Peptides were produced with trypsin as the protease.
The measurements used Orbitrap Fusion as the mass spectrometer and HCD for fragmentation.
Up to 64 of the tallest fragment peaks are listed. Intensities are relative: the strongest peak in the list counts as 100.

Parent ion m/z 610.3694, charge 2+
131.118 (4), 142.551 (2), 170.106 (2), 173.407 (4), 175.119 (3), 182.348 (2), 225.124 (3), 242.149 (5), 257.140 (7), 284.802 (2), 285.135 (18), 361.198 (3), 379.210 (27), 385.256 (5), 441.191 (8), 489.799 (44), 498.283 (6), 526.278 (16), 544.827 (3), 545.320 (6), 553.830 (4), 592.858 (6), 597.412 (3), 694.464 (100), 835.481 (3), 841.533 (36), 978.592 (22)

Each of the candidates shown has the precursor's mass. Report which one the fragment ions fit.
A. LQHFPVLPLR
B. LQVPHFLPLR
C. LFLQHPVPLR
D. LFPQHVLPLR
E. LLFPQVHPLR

A
The counts of b and y ions that match are 12 for A, 7 for B, 4 for C, 5 for D and 4 for E.

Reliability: very high, 99%
Assigned peaks:
y(1)	175.119
b(2)-NH3	225.124
b(2)	242.149
internal HF-CO	257.140
internal HF	285.135
b(3)-H2O	361.198
b(3)	379.210
y(3)	385.256
y(8)++	489.799
a(4)	498.283
b(4)	526.278
y(9)-NH3++	545.320
y(9)++	553.830
y(5)	597.412
y(6)	694.464
b(7)	835.481
y(7)	841.533
y(8)	978.592